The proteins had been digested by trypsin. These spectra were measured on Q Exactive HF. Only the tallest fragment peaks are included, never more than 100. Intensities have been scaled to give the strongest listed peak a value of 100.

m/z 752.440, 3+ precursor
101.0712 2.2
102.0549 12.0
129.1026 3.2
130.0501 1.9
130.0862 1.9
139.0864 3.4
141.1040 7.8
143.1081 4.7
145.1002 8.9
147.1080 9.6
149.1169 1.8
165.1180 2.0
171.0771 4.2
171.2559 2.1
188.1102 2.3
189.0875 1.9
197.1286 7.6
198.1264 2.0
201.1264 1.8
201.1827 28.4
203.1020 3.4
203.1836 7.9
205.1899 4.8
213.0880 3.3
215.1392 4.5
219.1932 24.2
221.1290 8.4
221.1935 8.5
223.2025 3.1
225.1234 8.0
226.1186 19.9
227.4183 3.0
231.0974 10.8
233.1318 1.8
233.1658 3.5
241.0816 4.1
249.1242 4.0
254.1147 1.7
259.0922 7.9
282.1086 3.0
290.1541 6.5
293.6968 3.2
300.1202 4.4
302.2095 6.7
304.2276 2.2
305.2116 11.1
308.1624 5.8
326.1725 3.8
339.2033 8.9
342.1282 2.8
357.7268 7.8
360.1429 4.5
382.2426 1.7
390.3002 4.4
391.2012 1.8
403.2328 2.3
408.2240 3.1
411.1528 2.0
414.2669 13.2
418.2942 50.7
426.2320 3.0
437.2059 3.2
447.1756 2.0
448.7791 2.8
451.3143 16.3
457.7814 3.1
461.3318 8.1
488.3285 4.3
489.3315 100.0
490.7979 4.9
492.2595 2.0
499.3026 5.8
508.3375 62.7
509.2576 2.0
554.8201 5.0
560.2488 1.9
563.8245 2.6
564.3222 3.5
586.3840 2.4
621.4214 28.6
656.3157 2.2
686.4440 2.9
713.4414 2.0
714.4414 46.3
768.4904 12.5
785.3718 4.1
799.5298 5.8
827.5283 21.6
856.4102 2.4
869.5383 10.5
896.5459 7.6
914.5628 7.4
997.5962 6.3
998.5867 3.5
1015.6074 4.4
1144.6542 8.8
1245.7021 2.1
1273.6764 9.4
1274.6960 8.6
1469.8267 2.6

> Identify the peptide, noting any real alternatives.
[iTRAQ8plex]-LAPQLSTEELTFLGK[iTRAQ8plex]
Confidence in the match: confident

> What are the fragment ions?
imm(Q): 101.0712
imm(E): 102.0549
internal ST-H2O: 171.0771
internal ST: 189.0875
internal LT-H2O: 197.1286
internal TE-CO: 203.1020
internal TE-H2O: 213.0880
internal LT: 215.1392
internal TF-CO: 221.1290
internal PQ: 226.1186
internal TE: 231.0974
internal EE-H2O: 241.0816
internal TF: 249.1242
internal EE: 259.0922
whole tag: 305.2116
internal PQL: 339.2033
a(1): 390.3002
b(1): 418.2942
internal PQLS: 426.2320
y(1): 451.3143
a(2): 461.3318
b(2): 489.3315
y(2): 508.3375
b(3): 586.3840
y(3): 621.4214
a(4): 686.4440
b(4): 714.4414
y(4): 768.4904
a(5): 799.5298
b(5): 827.5283
y(5): 869.5383
b(6)-H2O: 896.5459
b(6): 914.5628
b(7)-H2O: 997.5962
b(7)-NH3: 998.5867
b(7): 1015.6074
b(8): 1144.6542
a(9): 1245.7021
b(9): 1273.6764
b(11)-H2O: 1469.8267

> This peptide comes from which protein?
Afamin (AFM, A0A452FDP5), residues 438 to 452; it is shared, with other genes numbering 2.

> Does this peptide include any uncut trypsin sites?
No, none.